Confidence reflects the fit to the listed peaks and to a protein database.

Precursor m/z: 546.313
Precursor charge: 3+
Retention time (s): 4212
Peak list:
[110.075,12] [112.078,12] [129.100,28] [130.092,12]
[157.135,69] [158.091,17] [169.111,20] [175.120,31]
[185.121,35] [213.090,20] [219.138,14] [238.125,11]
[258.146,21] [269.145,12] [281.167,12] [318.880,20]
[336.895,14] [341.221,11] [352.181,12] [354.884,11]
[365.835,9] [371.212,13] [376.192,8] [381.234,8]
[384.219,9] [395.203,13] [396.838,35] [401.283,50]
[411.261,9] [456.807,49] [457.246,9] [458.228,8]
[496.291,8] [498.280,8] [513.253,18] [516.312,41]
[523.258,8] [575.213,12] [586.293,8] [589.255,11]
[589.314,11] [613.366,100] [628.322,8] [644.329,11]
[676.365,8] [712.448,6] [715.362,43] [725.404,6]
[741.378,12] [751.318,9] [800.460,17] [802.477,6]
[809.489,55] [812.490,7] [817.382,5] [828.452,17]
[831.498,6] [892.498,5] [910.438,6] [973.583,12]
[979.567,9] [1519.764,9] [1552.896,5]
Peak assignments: 157.135 (a2); 158.091 (y1-NH3); 175.120 (y1); 401.283 (y3); 516.312 (y4); 613.366 (y5); 712.448 (y6); 715.362 (b7); 809.489 (y7); 828.452 (b8)
Suggested sequence: AIESEKGIPVPDLLR (99%)
Modified residues: none; Chemical formula: C73H125N19O23; Share of listed intensity explained: 39%; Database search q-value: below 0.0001; Neutral mass: 1635.917 Da; Residues the ladder does not order: A1-G7

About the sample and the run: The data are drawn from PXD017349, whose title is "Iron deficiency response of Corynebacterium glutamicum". Origin (species): Corynebacterium glutamicum ATCC 13032. The sample: strain: ATCC 13032; genotype: wild type; material: cells; medium: glucose minimal medium; time: late exponential phase; treatment: regular iron; dose: 36 µM iron. The proteins were cleaved with trypsin. MS/MS acquired on TripleTOF 6600.